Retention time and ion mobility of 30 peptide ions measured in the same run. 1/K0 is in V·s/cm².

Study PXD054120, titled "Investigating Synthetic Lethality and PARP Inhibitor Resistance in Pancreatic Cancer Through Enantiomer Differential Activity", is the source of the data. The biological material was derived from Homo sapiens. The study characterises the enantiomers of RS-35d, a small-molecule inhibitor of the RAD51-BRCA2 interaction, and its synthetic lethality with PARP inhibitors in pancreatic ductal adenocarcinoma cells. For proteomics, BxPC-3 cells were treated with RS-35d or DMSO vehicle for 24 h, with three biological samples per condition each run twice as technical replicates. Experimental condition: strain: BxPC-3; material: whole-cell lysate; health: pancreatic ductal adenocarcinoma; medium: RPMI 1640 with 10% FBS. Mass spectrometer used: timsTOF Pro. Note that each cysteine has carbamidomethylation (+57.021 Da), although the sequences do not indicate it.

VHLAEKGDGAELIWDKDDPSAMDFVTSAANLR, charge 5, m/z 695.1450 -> 1/K0 1.015, RT 45.0 min
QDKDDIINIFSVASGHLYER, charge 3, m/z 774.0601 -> 1/K0 1.051, RT 46.2 min
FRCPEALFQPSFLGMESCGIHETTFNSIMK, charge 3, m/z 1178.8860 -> 1/K0 1.103, RT 49.0 min
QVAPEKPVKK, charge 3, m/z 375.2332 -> 1/K0 0.740, RT 9.7 min
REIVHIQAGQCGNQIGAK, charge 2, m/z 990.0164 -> 1/K0 1.138, RT 20.4 min
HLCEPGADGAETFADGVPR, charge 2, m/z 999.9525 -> 1/K0 1.144, RT 30.1 min
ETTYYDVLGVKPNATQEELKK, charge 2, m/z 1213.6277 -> 1/K0 1.242, RT 29.2 min
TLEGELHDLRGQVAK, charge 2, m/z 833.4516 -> 1/K0 1.117, RT 28.7 min
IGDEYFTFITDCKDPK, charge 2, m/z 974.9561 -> 1/K0 1.192, RT 40.2 min
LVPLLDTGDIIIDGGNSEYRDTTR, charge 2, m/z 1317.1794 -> 1/K0 1.359, RT 47.2 min
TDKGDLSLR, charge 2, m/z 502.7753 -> 1/K0 0.857, RT 15.9 min
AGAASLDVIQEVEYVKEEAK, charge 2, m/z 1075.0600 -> 1/K0 1.279, RT 42.9 min
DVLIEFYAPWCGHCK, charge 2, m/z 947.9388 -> 1/K0 1.186, RT 39.7 min
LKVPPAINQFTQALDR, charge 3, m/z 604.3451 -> 1/K0 0.826, RT 43.1 min
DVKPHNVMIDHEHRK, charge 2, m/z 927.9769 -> 1/K0 1.115, RT 11.7 min
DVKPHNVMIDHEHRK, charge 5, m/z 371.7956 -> 1/K0 0.714, RT 11.7 min
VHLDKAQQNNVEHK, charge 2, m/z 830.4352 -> 1/K0 1.096, RT 7.6 min
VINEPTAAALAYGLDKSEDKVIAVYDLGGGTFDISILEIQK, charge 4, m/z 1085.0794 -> 1/K0 1.182, RT 58.8 min
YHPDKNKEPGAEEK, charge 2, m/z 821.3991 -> 1/K0 1.049, RT 7.4 min
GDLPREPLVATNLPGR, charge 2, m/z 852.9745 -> 1/K0 1.112, RT 32.5 min
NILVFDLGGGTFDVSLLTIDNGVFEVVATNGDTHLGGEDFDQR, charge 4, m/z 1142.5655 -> 1/K0 1.219, RT 59.0 min
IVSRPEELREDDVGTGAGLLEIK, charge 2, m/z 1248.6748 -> 1/K0 1.289, RT 35.5 min
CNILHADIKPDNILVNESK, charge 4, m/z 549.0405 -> 1/K0 0.877, RT 34.3 min
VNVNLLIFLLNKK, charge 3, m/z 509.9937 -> 1/K0 0.824, RT 50.8 min
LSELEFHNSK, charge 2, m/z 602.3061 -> 1/K0 0.933, RT 20.6 min
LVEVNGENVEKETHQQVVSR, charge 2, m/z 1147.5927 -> 1/K0 1.232, RT 24.1 min
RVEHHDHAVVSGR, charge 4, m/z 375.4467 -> 1/K0 0.754, RT 6.1 min
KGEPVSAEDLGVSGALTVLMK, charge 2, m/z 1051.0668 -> 1/K0 1.229, RT 46.7 min
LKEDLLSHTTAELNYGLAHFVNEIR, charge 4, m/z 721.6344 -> 1/K0 0.987, RT 51.4 min
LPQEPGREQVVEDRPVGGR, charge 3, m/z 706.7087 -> 1/K0 0.928, RT 21.1 min